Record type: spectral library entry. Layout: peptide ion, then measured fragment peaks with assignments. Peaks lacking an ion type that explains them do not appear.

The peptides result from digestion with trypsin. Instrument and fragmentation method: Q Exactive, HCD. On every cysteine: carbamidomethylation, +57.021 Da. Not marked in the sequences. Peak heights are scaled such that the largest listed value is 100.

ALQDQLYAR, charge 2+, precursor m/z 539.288
112.087   15 "Imm-R-NH3"
136.075   33 "Imm-Y"
157.133   54 "a2"
158.092   14 "y1-NH3"
175.119   100 "y1"
185.128   21 "b2"
246.155   66 "y2"
409.217   14 "y3"
438.217   11 "y7-H2O^2"
650.364   18 "y5"
765.390   28 "y6"
876.410   20 "y7-NH3"
893.438   28 "y7"
Conf.: very high

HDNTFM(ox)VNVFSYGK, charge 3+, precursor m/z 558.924
110.071   31 "Imm-H"
120.081   100 "Imm-F"
129.102   24 "y1-H2O"
130.086   7 "y1-NH3"
136.076   45 "Imm-Y"
147.113   19 "y1"
186.124   19 "y2-H2O"
204.134   25 "y2"
214.119   16 "VN internal"
253.092   13 "b2"
308.128   10 "b5^2"
349.126   5 "b3-H2O"
367.136   8 "b3"
367.196   21 "y3"
381.646   8 "b6^2"
450.172   23 "b4-H2O"
454.228   28 "y4"
468.183   42 "b4"
587.256   9 "a5"
597.237   14 "b5-H2O"
598.230   5 "b5-NH3"
601.299   34 "y5"
615.250   38 "b5"
698.287   4 "b6-CH4SO"
700.366   17 "y6"
762.286   21 "b6"
814.411   17 "y7"
861.350   5 "b7"
Conf.: very high

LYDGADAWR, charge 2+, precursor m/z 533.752
112.087   4 "Imm-R-NH3"
136.076   77 "Imm-Y"
159.091   100 "Imm-W"
175.119   31 "y1"
249.159   32 "a2"
277.154   5 "b2"
432.236   13 "y3"
675.319   23 "y6"
790.346   33 "y7"
953.406   12 "y8"
Conf.: very high

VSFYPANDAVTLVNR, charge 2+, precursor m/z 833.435
120.081   85 "Imm-F"
136.076   23 "Imm-Y"
169.097   9 "b2-H2O"
175.119   7 "y1"
187.108   8 "b2"
235.108   6 "SF internal"
283.142   19 "FY-CO internal"
289.161   8 "y2"
311.138   7 "FY internal"
316.164   53 "b3-H2O"
334.177   13 "b3"
388.230   8 "y3"
398.168   10 "SFY internal"
501.310   8 "y4"
585.323   22 "y11^2"
602.362   15 "y5"
701.424   9 "y6"
772.462   17 "y7"
887.488   8 "y8"
1001.530   20 "y9"
1072.575   17 "y10"
1169.622   100 "y11"
1332.682   5 "y12"
Conf.: very high

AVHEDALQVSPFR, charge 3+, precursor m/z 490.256
110.071   41 "Imm-H"
120.081   30 "Imm-F"
157.097   23 "SP-CO internal"
175.119   48 "y1"
185.092   19 "SP internal"
187.107   7 "VS internal"
210.123   16 "y3^2"
245.127   10 "y4-NH3^2"
267.109   13 "HE internal"
308.171   20 "b3"
322.187   8 "y2"
358.198   11 "y6-H2O^2"
402.211   22 "y3-NH3"
419.239   54 "y3"
437.214   11 "b4"
453.170   8 "HEDA internal"
506.272   100 "y4"
552.238   39 "b5"
595.279   22 "a6"
605.340   84 "y5"
623.277   96 "b6"
716.371   32 "y6-NH3"
733.403   24 "y6"
736.363   39 "b7"
864.415   18 "b8"
Conf.: very high